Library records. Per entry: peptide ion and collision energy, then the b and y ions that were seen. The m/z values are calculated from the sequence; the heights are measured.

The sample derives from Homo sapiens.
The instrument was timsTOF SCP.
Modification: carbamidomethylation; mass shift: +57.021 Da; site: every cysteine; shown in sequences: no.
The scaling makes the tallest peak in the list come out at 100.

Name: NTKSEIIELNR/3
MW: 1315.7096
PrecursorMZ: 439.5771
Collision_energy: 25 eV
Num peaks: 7
289.162 24 y2
344.193 39 b3
402.246 99 y3
531.289 100 y4
601.841 35 y10²⁺
786.436 23 b7
973.531 35 y8

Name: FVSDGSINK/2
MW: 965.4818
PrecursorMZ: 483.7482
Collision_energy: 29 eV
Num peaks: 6
247.144 29 b2
374.240 34 y3
518.293 100 y5
633.320 41 y6
720.352 39 y7
819.421 35 y8

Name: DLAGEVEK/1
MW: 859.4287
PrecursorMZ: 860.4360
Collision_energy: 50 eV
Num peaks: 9
300.155 44 b3
375.224 100 y3
486.219 60 b5
504.266 39 y4
561.288 83 y5
585.288 48 b6
632.325 36 y6
714.330 47 b7
745.409 67 y7

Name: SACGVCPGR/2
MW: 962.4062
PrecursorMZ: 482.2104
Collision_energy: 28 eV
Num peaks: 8
329.193 67 y3
376.129 36 b4
475.197 35 b5
489.224 41 y4
588.292 48 y5
645.314 100 y6
805.344 27 y7
876.381 24 y8

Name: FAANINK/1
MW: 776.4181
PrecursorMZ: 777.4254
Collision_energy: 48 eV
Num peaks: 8
261.156 100 y2
290.150 66 b3
404.193 96 b4
488.283 54 y4
517.277 56 b5
559.320 74 y5
630.357 69 y6
631.320 89 b6

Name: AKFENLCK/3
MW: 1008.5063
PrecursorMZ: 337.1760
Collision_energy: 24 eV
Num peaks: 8
307.143 100 y2
347.208 95 b3
420.228 61 y3
476.250 76 b4
534.270 42 y4
590.293 67 b5
663.313 57 y5
810.381 48 y6

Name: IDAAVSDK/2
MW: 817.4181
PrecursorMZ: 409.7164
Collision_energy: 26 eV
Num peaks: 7
300.155 55 b3
349.172 74 y3
371.193 97 b4
448.240 60 y4
519.277 86 y5
590.314 100 y6
705.341 86 y7